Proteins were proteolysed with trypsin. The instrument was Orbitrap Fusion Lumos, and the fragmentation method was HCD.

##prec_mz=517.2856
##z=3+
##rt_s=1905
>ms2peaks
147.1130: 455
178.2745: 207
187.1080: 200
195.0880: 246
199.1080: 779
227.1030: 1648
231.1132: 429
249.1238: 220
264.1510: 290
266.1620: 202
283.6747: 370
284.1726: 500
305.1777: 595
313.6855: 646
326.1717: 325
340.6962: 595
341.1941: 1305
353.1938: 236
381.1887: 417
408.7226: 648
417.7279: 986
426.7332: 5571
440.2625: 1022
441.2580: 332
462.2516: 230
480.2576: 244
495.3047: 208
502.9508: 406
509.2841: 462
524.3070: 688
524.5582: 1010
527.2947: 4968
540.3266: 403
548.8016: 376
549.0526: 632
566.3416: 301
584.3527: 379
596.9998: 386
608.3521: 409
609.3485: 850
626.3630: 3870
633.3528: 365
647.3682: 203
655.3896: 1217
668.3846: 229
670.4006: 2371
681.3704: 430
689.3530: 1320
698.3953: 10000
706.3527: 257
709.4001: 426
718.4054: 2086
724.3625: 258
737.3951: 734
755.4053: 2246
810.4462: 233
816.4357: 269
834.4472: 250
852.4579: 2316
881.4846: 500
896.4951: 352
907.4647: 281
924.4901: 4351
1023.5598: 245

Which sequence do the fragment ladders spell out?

The 3+ precursor at m/z 517.2856 corresponds to a neutral mass of 1548.835 Da.

From a start of water plus a proton (19.018), the y ions read from the C-terminal end:
y1 147.1130: +128.0952 = K
y2 284.1726: +137.0596 = H
y3 341.1941: +57.0215 = G
y4 440.2625: +99.0684 = V
y5 527.2947: +87.0322 = S
y6 626.3630: +99.0683 = V
y7 755.4053: +129.0423 = E
y8 852.4579: +97.0526 = P
From the last y ion to the whole peptide (MH+): 697.38 = a gap (residues unknown)

Series: b; read from: N-terminus; start: a proton (1.007):
b 441.2580: +440.2507 = a gap (residues unknown)
b 540.3266: +99.0686 = V
b 698.3953: +158.0687 = a gap that may be A + S, or G + T (this step gives no order)
b 924.4901: +226.0948 = a gap that may be E + P (this step gives no order)
b 1023.5598: +99.0697 = V

Result: {440.2507}V{158.0687}PEVSVGHK, incomplete where a mass is shown.

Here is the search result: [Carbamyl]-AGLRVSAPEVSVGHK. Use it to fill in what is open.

The gap of 440.2507 is [Carbamyl]-AGLR, calculated 440.250.
The gap of 158.0687 is SA, calculated 158.069.
Whole peptide: calculated 1548.837 Da, measured 1548.835.

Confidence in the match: 90%
Labelled peaks: y1 at 147.1130; VS internal at 187.1080; GH internal at 195.0880; PE-CO internal at 199.1080; PE internal at 227.1030; y5++ at 264.1510; y2-H2O at 266.1620; y2 at 284.1726; b6-H2O++ at 305.1777; y6++ at 313.6855; PEV internal at 326.1717; b7-H2O++ at 340.6962; y3 at 341.1941; SVGH internal at 381.1887; y8-H2O++ at 417.7279; y8++ at 426.7332; y4 at 440.2625; b4 at 441.2580; y9++ at 462.2516; y5-H2O at 509.2841; y5 at 527.2947; b5 at 540.3266; y6-H2O at 608.3521; b6-H2O at 609.3485; y6 at 626.3630; y12++ at 633.3528; a7 at 670.4006; b7-NH3 at 681.3704; b7 at 698.3953; y14-H2O++ at 709.4001; y14++ at 718.4054; y7-H2O at 737.3951; y7 at 755.4053; y8-H2O at 834.4472; y8 at 852.4579; a9 at 896.4951; b9-NH3 at 907.4647; b9 at 924.4901; b10 at 1023.5598